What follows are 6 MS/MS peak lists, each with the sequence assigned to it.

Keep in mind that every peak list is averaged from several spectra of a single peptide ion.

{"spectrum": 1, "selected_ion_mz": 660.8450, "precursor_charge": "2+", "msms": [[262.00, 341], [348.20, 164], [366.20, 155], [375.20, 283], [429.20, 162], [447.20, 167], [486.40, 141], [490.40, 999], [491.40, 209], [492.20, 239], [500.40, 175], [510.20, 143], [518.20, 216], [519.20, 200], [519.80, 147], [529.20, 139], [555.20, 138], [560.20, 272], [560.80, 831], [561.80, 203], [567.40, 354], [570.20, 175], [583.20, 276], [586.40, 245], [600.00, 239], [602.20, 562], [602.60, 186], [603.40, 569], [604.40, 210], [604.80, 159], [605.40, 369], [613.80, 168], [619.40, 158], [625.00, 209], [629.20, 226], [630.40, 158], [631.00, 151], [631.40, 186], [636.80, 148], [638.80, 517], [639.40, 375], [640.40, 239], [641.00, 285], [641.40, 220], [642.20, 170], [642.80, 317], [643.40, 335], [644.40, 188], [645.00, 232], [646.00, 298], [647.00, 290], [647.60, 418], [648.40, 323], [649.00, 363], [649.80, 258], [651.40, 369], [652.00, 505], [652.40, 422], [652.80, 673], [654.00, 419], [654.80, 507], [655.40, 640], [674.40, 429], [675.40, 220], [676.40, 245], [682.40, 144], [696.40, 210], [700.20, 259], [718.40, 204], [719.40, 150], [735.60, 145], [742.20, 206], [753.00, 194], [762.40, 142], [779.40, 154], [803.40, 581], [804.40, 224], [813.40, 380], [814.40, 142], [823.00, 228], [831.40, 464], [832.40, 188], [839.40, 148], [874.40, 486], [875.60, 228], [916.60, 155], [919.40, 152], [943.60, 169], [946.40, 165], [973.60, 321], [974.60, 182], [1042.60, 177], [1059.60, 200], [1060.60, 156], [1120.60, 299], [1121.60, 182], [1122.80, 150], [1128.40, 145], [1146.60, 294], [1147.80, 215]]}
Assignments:
| m/z | ion |
|---|---|
| 262.00 | y2 +SR |
| 375.20 | y3 +I |
| 490.40 | y4 +D |
| 603.40 | y5 +L |
| 674.40 | y6 +A |
| 803.40 | y7 +E |
| 874.40 | y8 +A |
| 973.60 | y9 +V |
| 1120.60 | y10 +M[Oxidation] |
| 560.80 | y10^2+ |
| 348.20 | b3 +TVM[Oxidation] |
| 447.20 | b4 +V |
| 518.20 | b5 +A |
| 718.40 | b7 +EA |
| 831.40 | b8 +L |
| 946.40 | b9 +D |
| 1059.60 | b10 +I |
| 1146.60 | b11 +S |
| 429.20 | b4-H2O |
| 629.20 | b6-H2O |
| 813.40 | b8-H2O |
| 652.00 | prec-H2O^2+ |
| 491.40 | y4 isotope |
| 604.40 | y5 isotope |
| 675.40 | y6 isotope |
| 804.40 | y7 isotope |
| 814.40 | b8-H2O isotope |
| 832.40 | b8 isotope |
| 875.60 | y8 isotope |
| 974.60 | y9 isotope |
| 1060.60 | b10 isotope |
| 1121.60 | y10 isotope |
Candidates, best first:
  TVM[Oxidation]VAEALDISR [99%]
Intensity explained: 38% | Backbone bonds with an ion: 10 of 11 | Stretches of unproven order: T1-V2

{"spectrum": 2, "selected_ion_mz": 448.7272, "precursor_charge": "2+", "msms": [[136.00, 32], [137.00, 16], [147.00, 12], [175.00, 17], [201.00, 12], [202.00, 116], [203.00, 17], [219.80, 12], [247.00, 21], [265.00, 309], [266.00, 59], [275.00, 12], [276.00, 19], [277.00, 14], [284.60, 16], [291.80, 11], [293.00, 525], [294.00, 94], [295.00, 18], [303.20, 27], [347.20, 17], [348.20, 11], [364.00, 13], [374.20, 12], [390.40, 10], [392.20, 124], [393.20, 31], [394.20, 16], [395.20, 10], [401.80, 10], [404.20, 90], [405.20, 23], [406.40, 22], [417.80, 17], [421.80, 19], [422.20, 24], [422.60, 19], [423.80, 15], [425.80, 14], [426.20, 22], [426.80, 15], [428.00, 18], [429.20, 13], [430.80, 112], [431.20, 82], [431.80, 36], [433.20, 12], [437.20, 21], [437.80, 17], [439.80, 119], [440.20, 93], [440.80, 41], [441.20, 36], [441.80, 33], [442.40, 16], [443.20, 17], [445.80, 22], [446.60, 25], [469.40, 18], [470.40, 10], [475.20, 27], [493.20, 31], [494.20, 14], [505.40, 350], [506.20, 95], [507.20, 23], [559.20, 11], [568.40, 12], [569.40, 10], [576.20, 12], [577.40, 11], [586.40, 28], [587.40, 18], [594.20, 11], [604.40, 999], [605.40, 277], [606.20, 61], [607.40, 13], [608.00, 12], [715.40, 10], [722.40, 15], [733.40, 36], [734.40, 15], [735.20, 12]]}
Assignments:
| m/z | ion |
|---|---|
| 303.20 | y2 +QR |
| 404.20 | y3 +T |
| 505.40 | y4 +T |
| 604.40 | y5 +V |
| 733.40 | y6 +E |
| 293.00 | b2 +YE |
| 392.20 | b3 +V |
| 493.20 | b4 +T |
| 586.40 | y5-H2O |
| 475.20 | b4-H2O |
| 265.00 | a2 |
| 439.80 | prec-H2O^2+ |
| 393.20 | b3 isotope |
| 405.20 | y3 isotope |
| 494.20 | b4 isotope |
| 506.20 | y4 isotope |
| 605.40 | y5 isotope |
| 734.40 | y6 isotope |
Candidates, best first:
  YEVTTQR [99%]
Intensity explained: 66% | Backbone bonds with an ion: 5 of 6 | Stretches of unproven order: Q6-R7

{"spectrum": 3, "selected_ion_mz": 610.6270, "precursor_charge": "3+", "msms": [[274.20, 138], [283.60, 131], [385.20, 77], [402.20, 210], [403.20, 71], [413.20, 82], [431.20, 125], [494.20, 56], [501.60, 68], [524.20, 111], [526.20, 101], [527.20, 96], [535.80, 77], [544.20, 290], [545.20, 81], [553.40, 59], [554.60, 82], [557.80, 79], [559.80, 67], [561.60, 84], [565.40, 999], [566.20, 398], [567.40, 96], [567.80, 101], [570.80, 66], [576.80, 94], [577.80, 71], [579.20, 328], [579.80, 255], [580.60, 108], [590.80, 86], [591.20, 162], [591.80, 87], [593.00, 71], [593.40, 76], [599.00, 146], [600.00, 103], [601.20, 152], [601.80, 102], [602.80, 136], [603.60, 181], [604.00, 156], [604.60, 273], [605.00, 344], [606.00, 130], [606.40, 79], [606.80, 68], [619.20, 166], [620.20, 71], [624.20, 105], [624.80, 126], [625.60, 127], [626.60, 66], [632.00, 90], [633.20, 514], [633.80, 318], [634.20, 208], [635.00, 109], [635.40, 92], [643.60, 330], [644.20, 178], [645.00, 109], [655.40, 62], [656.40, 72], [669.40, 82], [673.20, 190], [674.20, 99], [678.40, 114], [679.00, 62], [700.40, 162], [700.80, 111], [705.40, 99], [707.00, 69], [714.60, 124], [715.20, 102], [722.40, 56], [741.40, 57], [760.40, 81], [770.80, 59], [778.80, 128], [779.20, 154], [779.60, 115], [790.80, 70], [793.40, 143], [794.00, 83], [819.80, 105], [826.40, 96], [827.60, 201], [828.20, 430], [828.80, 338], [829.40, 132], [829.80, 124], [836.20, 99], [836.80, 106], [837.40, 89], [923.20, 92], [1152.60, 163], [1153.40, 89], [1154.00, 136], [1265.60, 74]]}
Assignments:
| m/z | ion |
|---|---|
| 274.20 | y2 +VR |
| 402.20 | y3 +Q |
| 565.40 | y4 +Y |
| 678.40 | y5 +I |
| 793.40 | y6 +D |
| 535.80 | y8^2+ +YN |
| 579.20 | y9^2+ +S |
| 643.60 | y10^2+ +E |
| 700.40 | y11^2+ +I |
| 431.20 | b5 |
| 544.20 | b6 +I |
| 673.20 | b7 +E |
| 760.40 | b8 +S |
| 1152.60 | b11 +YND |
| 576.80 | b11^2+ |
| 1265.60 | b12 +I |
| 633.20 | b12^2+ |
| 778.80 | b14^2+ +YQ |
| 828.20 | b15^2+ +V |
| 385.20 | y3-NH3 |
| 413.20 | b5-H2O |
| 526.20 | b6-H2O |
| 655.40 | b7-H2O |
| 656.40 | b7-NH3 |
| 605.00 | prec-H2O^3+ |
| 545.20 | b6 isotope |
| 674.20 | b7 isotope |
| 1153.40 | b11 isotope |
Candidates, best first:
  SASGQIESYNDIYQVR [99%]
Intensity explained: 40% | Backbone bonds with an ion: 10 of 15 | Stretches of unproven order: S1-Q5, Y9-N10

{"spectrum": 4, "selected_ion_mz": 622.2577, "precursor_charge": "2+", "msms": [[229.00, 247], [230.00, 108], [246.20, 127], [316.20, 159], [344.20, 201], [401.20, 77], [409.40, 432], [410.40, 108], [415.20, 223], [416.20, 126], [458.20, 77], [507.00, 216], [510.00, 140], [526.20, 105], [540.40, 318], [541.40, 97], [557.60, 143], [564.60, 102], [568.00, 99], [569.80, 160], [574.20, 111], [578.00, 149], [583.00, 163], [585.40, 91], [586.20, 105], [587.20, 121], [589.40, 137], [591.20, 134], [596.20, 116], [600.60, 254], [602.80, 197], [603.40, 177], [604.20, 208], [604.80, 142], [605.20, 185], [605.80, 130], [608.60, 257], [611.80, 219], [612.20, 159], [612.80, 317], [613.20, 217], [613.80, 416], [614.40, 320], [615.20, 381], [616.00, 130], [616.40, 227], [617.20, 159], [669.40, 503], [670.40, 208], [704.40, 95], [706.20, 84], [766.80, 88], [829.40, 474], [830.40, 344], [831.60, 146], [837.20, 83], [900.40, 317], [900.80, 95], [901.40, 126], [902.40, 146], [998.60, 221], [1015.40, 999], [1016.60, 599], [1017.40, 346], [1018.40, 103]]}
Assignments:
| m/z | ion |
|---|---|
| 246.20 | y2 +AR |
| 409.40 | y3 +Y |
| 540.40 | y4 +M |
| 669.40 | y5 +E |
| 829.40 | y6 +C[Carbamidomethyl] |
| 900.40 | y7 +A |
| 1015.40 | y8 +D |
| 344.20 | b3 +VED |
| 415.20 | b4 +A |
| 704.40 | b6 +C[Carbamidomethyl]E |
| 316.20 | a3 |
| 612.80 | prec-H2O^2+ |
| 410.40 | y3 isotope |
| 541.40 | y4 isotope |
| 670.40 | y5 isotope |
| 1016.60 | y8 isotope |
Candidates, best first:
  VEDAC[Carbamidomethyl]EMYAR [99%]
Intensity explained: 38% | Backbone bonds with an ion: 7 of 9 | Stretches of unproven order: V1-E2, A9-R10

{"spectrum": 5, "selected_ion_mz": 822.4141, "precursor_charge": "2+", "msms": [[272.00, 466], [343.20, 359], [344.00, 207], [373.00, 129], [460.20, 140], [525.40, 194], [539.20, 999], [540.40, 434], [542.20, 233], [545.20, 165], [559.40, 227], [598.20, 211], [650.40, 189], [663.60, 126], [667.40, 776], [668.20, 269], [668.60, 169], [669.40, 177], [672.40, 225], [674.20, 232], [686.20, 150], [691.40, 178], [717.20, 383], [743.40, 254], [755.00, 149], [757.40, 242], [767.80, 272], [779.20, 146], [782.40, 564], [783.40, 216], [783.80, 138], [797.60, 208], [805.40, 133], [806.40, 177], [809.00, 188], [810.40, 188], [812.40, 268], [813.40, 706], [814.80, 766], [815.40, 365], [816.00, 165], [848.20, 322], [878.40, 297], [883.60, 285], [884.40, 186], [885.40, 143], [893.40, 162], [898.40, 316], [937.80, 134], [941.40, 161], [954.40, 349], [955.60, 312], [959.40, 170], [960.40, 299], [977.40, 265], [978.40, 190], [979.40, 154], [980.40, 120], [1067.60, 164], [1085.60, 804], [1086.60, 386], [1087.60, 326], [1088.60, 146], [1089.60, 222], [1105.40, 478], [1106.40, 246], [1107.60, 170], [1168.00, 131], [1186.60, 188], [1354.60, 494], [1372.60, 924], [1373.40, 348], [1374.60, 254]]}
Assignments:
| m/z | ion |
|---|---|
| 272.00 | y2 +PR |
| 343.20 | y3 +A |
| 539.20 | y5 +PV |
| 667.40 | y6 +Q |
| 782.40 | y7 +D |
| 883.60 | y8 +T |
| 954.40 | y9 +A |
| 1085.60 | y10 +M |
| 779.20 | y14^2+ |
| 460.20 | b4 |
| 559.40 | b5 +V |
| 977.40 | b9 |
| 1105.40 | b10 +Q |
| 1372.60 | b13 +PVA |
| 650.40 | y6-NH3 |
| 542.20 | b5-NH3 |
| 672.40 | b6-H2O |
| 743.40 | b7-H2O |
| 959.40 | b9-H2O |
| 960.40 | b9-NH3 |
| 1354.60 | b13-H2O |
| 813.40 | prec-H2O^2+ |
| 783.40 | y7 isotope |
| 884.40 | y8 isotope |
| 978.40 | b9 isotope |
| 1086.60 | y10 isotope |
| 1106.40 | b10 isotope |
| 1373.40 | b13 isotope |
Candidates, best first:
  SPFQVMATDQPVAPR [99%]
Intensity explained: 52% | Backbone bonds with an ion: 10 of 14 | Stretches of unproven order: P2-Q4, P11-V12, P14-R15

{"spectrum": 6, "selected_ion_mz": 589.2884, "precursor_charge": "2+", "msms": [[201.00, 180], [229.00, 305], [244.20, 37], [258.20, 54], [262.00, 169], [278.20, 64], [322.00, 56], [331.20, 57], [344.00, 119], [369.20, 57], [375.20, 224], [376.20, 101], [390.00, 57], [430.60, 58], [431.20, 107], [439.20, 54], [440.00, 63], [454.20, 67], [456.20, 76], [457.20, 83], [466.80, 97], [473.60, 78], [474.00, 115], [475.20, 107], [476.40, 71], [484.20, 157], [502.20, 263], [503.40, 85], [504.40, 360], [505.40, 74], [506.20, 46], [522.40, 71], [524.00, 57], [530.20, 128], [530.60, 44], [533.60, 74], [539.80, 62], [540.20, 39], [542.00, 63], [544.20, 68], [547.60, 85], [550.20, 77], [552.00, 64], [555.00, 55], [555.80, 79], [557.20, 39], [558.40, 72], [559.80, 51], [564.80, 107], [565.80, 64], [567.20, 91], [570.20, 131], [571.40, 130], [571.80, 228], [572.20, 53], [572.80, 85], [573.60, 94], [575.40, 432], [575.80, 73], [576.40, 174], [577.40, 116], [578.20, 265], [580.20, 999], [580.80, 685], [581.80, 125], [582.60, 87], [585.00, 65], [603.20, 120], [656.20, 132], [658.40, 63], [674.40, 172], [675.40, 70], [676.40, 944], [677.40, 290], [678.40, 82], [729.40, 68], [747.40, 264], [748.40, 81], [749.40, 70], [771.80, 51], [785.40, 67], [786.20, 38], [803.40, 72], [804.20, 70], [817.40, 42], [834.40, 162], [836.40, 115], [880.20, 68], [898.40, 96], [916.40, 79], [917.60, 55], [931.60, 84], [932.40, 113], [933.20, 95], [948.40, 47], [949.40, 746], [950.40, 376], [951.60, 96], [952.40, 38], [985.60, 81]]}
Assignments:
| m/z | ion |
|---|---|
| 262.00 | y2 +SR |
| 375.20 | y3 +I |
| 504.40 | y4 +E |
| 575.40 | y5 +A |
| 676.40 | y6 +T |
| 747.40 | y7 +A |
| 834.40 | y8 +S |
| 949.40 | y9 +D |
| 229.00 | b2 +VE |
| 344.00 | b3 +D |
| 431.20 | b4 +S |
| 502.20 | b5 +A |
| 603.20 | b6 +T |
| 674.40 | b7 +A |
| 803.40 | b8 +E |
| 916.40 | b9 +I |
| 244.20 | y2-H2O |
| 557.20 | y5-H2O |
| 658.40 | y6-H2O |
| 729.40 | y7-H2O |
| 817.40 | y8-NH3 |
| 932.40 | y9-NH3 |
| 484.20 | b5-H2O |
| 656.20 | b7-H2O |
| 785.40 | b8-H2O |
| 898.40 | b9-H2O |
| 201.00 | a2 |
| 580.20 | prec-H2O^2+ |
| 503.40 | b5 isotope |
| 505.40 | y4 isotope |
| 675.40 | b7 isotope |
| 677.40 | y6 isotope |
| 748.40 | y7 isotope |
| 917.60 | b9 isotope |
| 950.40 | y9 isotope |
Candidates, best first:
  VEDSATAEISR [99%]
Intensity explained: 56% | Backbone bonds with an ion: 8 of 10 | Stretches of unproven order: V1-E2, S10-R11

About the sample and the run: Sample: Danio rerio. Acquired with CID fragmentation. Fragment m/z values are accurate only to about 0.5.